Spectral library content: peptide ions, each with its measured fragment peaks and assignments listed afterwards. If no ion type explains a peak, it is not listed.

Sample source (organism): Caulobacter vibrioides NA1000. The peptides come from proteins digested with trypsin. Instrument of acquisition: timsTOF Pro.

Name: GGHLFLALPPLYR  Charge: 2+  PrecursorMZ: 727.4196
[234.098, 10] [b_3-H2O];[252.107, 48] [b_3];[337.195, 8] [a_4];[347.184, 4] [b_4-H2O];[365.193, 60] [b_4]
[484.266, 15] [a_5];[512.261, 55] [b_5];[548.314, 13] [y_4];[625.344, 35] [b_6];[645.371, 100] [y_5]
[696.383, 35] [b_7];[718.904, 3] [p-NH3^2];[758.453, 28] [y_6];[781.465, 4] [a_8];[809.468, 39] [b_8]
[829.488, 39] [y_7];[942.576, 37] [y_8];[1089.646, 46] [y_9];[1202.726, 12] [y_10];[1339.783, 17] [y_11]
[1453.832, 60] [p]
Posterior probability: 99%